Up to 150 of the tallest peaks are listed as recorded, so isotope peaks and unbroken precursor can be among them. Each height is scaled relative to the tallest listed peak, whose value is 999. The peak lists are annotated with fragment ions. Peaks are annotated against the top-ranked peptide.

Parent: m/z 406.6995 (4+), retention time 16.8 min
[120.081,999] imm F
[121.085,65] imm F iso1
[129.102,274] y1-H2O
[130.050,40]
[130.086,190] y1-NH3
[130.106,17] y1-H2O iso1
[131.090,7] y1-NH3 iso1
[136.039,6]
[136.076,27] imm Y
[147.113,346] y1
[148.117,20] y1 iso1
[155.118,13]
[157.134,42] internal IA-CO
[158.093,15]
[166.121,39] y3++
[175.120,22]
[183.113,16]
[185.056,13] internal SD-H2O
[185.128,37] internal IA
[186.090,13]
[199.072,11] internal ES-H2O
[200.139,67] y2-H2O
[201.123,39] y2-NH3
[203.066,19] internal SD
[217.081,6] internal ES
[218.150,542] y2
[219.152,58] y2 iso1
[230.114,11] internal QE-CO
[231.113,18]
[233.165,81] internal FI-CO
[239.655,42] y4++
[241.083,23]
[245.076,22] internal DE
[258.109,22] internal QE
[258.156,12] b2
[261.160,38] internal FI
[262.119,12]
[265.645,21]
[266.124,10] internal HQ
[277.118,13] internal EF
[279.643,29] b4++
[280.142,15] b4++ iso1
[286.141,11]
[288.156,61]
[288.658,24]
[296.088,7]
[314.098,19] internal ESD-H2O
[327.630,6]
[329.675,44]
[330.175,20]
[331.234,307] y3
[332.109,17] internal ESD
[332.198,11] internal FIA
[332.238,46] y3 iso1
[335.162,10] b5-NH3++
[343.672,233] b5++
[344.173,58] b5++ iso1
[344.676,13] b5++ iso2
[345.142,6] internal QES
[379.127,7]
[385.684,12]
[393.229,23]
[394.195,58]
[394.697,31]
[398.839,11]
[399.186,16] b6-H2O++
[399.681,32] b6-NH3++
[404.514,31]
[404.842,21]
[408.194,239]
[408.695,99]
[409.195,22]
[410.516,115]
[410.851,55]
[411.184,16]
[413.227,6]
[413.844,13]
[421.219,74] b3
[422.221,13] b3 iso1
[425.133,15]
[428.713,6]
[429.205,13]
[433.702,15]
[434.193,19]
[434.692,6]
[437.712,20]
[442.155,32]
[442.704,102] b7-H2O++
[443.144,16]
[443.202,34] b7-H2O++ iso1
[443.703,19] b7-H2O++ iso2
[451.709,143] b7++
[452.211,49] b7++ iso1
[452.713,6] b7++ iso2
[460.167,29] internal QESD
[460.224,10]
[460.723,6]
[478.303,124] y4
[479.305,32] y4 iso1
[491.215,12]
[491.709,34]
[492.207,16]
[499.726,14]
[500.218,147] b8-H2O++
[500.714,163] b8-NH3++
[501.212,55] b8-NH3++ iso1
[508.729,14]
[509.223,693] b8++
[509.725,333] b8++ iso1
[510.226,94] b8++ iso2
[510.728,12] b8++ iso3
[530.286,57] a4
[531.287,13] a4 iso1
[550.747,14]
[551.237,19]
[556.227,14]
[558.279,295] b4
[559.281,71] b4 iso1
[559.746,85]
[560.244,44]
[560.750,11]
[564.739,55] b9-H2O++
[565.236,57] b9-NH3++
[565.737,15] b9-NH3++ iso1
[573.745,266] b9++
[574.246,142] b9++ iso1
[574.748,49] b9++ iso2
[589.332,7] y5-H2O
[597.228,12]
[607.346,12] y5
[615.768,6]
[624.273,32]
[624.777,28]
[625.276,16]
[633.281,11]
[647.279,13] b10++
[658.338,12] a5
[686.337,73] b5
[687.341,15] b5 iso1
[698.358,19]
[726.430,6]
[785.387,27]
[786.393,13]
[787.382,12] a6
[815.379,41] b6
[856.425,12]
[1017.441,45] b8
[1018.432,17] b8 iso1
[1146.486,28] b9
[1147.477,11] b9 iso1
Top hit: RTYHQESDEFIAK (very strong)
Mass error: +0.0 ppm | Intensity explained: 81% | Backbone bonds with an ion: 11 of 12 | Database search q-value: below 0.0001 | From protein: Triosephosphate isomerase (tpiA, Q7MYB3) | Taxon: Photorhabdus laumondii | Residues the ladder does not order: R1-T2
Looks chimeric with: VFNASGEVTHR [z=3] - y1 at 175.120 | y3 at 413.227 | y6 at 698.358 | y7 at 785.387 | y8 at 856.425

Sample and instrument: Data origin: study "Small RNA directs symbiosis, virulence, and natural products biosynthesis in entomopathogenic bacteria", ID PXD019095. Organism(s): Photorhabdus laumondii. Peptides were produced with trypsin as the protease. Instrument for these spectra: Q Exactive.